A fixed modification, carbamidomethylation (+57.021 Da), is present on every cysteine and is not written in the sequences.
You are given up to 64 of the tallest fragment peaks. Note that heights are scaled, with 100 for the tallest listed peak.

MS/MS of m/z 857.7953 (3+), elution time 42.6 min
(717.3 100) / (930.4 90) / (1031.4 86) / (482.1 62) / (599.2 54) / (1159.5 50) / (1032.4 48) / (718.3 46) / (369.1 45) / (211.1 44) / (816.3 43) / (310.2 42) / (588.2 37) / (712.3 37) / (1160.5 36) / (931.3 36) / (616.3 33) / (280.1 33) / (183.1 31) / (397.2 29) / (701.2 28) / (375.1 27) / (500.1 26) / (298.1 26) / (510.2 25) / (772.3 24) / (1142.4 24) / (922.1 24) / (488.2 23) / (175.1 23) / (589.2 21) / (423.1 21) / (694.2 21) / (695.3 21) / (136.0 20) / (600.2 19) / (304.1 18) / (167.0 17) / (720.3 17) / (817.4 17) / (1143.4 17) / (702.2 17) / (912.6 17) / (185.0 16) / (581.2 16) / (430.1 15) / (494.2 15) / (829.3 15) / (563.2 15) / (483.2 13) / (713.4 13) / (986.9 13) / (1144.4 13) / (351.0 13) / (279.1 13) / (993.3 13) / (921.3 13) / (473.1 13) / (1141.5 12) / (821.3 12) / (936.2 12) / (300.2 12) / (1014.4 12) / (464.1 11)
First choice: DSPSLVLPIVYDIQTNVTQLAER [99%]
Formula: C114H187N29O38
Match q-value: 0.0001
Source protein: Mediator of RNA polymerase II transcription subunit 14 (MED14, Q9W0P8)
Location: 1425-1447
Protein's organism: Drosophila melanogaster
Residues whose order the peaks leave open: D1-L5, P8-I13
Marked peaks: 717.3 y6, 930.4 y8, 1031.4 y9, 482.1 b5-H2O, 599.2 b6, 1159.5 y10, 1032.4 y9 isotope, 718.3 y6 isotope, 816.3 y7, 712.3 b7, 1160.5 y10 isotope, 931.3 y8 isotope, 616.3 y5, 375.1 y3, 500.1 b5, 1142.4 y10-NH3, 488.2 y4, 175.1 y1, 694.2 y12++ or b7-H2O, 136.0 imm. Y, 600.2 b6 isotope, 304.1 y2, 817.4 y7 isotope, 1143.4 y10-NH3 isotope, 581.2 b6-H2O, 483.2 b5-H2O isotope, 713.4 b7 isotope, 986.9 y17++, 1141.5 y10-H2O, 821.3 b15++, 300.2 b3 or b6++, 1014.4 y9-NH3

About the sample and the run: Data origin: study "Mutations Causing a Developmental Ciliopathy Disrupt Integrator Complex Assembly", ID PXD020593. Species in the dataset: Drosophila melanogaster and Homo sapiens. Sample conditions: strain: S2. Digestion: trypsin. Analysis was carried out on Orbitrap Fusion. Fragment m/z values are accurate only to about 0.5.